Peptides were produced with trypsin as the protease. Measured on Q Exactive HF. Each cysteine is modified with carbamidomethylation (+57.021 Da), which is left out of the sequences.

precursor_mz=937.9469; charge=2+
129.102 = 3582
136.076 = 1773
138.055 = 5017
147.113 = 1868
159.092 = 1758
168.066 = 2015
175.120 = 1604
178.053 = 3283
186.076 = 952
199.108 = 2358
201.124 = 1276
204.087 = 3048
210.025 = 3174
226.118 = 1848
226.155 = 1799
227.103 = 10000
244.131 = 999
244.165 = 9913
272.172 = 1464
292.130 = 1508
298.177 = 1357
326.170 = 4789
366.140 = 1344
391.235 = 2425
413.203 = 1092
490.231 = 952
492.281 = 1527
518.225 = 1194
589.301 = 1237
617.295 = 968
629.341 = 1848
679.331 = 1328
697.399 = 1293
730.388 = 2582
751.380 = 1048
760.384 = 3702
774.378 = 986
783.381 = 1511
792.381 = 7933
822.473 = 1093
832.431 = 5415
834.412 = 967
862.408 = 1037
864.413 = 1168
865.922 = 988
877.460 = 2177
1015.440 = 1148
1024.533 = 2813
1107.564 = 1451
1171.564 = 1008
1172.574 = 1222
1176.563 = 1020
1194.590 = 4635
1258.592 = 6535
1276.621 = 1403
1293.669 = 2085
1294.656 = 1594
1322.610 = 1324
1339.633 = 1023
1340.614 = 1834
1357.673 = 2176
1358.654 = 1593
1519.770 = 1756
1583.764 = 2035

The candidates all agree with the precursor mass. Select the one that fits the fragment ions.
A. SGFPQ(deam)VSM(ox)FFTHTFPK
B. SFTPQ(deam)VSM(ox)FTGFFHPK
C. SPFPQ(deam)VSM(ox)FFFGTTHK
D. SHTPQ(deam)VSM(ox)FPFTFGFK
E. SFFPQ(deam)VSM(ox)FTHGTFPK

The answer is SGFPQ(deam)VSM(ox)FFTHTFPK, option A. Matches among the b and y ions: 18 for A, 2 for B, 1 for C, 1 for D and 4 for E.

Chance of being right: 98%
Ions assigned: y1-H2O (129.102), y1 (147.113), y2-H2O (226.155), y2 (244.165), b3 (292.130), PQ(deam)V internal (326.170), y3 (391.235), PQ(deam)VS internal (413.203), a5 (490.231), y4 (492.281), b5 (518.225), a6 (589.301), b6 (617.295), y5 (629.341), y11 2+ (679.331), y6 (730.388), y13-CH4SO 2+ (760.384), y13-H2O 2+ (783.381), y13 2+ (792.381), y14 2+ (865.922), y7 (877.460), y8 (1024.533), y9-CH4SO (1107.564), y9 (1171.564), y9 iso1 (1172.574), y10-CH4SO (1194.590), y10 (1258.592), y11-CH4SO (1293.669), y11-H2O (1339.633), y11 (1357.673), y13-CH4SO (1519.770), y13 (1583.764)